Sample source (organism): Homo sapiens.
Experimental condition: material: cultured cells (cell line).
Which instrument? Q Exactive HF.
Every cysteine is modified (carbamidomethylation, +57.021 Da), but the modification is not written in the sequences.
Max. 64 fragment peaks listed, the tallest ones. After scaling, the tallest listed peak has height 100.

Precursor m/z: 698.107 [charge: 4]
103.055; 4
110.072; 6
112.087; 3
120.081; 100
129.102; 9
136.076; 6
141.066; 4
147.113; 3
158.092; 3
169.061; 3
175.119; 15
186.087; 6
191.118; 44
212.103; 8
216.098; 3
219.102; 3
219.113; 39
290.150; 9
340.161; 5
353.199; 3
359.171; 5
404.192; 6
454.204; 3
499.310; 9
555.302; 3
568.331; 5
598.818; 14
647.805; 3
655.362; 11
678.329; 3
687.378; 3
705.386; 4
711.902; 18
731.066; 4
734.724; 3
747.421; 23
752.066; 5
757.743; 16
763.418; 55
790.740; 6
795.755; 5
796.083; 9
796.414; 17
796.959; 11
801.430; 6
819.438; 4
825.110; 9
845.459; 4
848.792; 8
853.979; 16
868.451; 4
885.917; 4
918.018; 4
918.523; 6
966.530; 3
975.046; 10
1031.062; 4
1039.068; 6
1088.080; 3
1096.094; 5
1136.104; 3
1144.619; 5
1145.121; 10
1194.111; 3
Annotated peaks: imm(H) = 110.072, imm(R-NH3) = 112.087, imm(F) = 120.081, imm(Y) = 136.076, y1-NH3 = 158.092, y1 = 175.119, internal AN = 186.087, a2 = 191.118, internal NP = 212.103, internal SQ = 216.098, b2 = 219.113, b3 = 290.150, internal PNQ = 340.161, y6-H3PO4^2 = 353.199, b4 = 404.192, internal NPNQ = 454.204, y4 = 499.310, y9-H3PO4^2 = 555.302, y5-H3PO4 = 568.331, y10-H3PO4^2 = 598.818, y10^2 = 647.805, y11-H3PO4^2 = 655.362, y6-H3PO4 = 705.386, y12-H3PO4^2 = 711.902, y13-H3PO4^2 = 747.421, y20^3 = 796.083, y13^2 = 796.414, y14-H3PO4^2 = 796.959, y15-H3PO4^2 = 853.979, y7-H3PO4 = 868.451, y16-H3PO4^2 = 918.018, y16-H3PO4^2 M+1 = 918.523, y17-H3PO4^2 = 975.046, y18-H3PO4^2 = 1039.068, y18^2 = 1088.080, y19-H3PO4^2 = 1096.094, y20-H3PO4^2 = 1144.619, y20-H3PO4^2 M+1 = 1145.121
Shortlist:
1. FAANPNQNKNVALLSQLYHS(+79.97)PARR (high, 99%)
Elemental formula: C119H190N39O37P
Calculated monoisotopic mass: 2788.3922 Da
Precursor neutral mass: 2788.399 Da
Order taken from the database: F1-A2, P5-N6, Q7-V11, A12-L14, S15-S20, P21-R23